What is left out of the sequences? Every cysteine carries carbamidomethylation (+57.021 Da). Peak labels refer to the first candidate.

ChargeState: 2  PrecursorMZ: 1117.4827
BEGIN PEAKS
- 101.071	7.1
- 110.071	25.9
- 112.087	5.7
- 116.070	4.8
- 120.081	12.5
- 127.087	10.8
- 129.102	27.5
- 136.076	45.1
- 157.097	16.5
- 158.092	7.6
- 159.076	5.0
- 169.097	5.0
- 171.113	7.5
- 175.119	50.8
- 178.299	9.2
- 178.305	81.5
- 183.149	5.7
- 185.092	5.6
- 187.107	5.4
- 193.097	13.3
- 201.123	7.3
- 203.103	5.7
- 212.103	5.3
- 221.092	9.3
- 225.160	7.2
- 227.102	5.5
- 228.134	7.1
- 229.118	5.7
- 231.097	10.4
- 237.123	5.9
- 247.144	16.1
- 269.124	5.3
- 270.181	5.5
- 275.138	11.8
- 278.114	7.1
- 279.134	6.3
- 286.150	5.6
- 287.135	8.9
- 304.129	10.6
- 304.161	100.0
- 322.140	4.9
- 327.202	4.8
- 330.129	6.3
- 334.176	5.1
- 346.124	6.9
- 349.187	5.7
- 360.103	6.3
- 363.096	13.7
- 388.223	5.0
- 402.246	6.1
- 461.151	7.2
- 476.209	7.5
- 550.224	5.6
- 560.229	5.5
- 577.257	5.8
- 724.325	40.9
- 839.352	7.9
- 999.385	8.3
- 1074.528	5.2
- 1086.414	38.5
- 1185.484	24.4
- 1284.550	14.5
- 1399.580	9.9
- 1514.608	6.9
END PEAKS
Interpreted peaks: 175.119 -> y_1 +R; 304.161 -> y_2 +E; 476.209 -> y_4 +GD; 577.257 -> y_5 +T; 724.325 -> y_6 +F; 839.352 -> y_7 +D; 999.385 -> y_8 +C; 1086.414 -> y_9 +S; 1185.484 -> y_10 +V; 1284.550 -> y_11 +V; 1399.580 -> y_12 +D; 1514.608 -> y_13 +D; 157.097 -> b_2 +GV; 270.181 -> b_3 +L; 327.202 -> b_4 +G; 158.092 -> y_1-NH3; 286.150 -> y_2-H2O; 287.135 -> y_2-NH3; 560.229 -> y_5-NH3; 129.102 -> a_2; 159.076 -> int. TG; 169.097 -> int. VS-H2O; 171.113 -> int. LG; 187.107 -> int. VS; 193.097 -> int. GY-CO; 203.103 -> int. TE-CO; 221.092 -> int. GY; 231.097 -> int. TE; 304.129 -> int. GYT-H2O; 322.140 -> int. GYT; 330.129 -> int. DDV; 334.176 -> int. LGY; 346.124 -> int. TED; 360.103 -> int. EDD; 363.096 -> int. SCD; 461.151 -> int. TEDD; 112.087 -> Imm-R-NH3; 120.081 -> Imm-F; 136.076 -> Imm-Y
Call: GVLGYTEDDVVSCDFTGDER
Probability: 99%
Formula: C93H140N24O38S
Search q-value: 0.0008
Observed mass: 2232.951 Da
Residues the ladder does not order: G1-V2, Y5-E7, G17-D18

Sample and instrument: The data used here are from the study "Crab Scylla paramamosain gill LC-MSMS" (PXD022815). Biological source: Scylla paramamosain. The proteins had been digested by trypsin. The peptide ions were fragmented by HCD; the mass spectrometer was Orbitrap Fusion Lumos.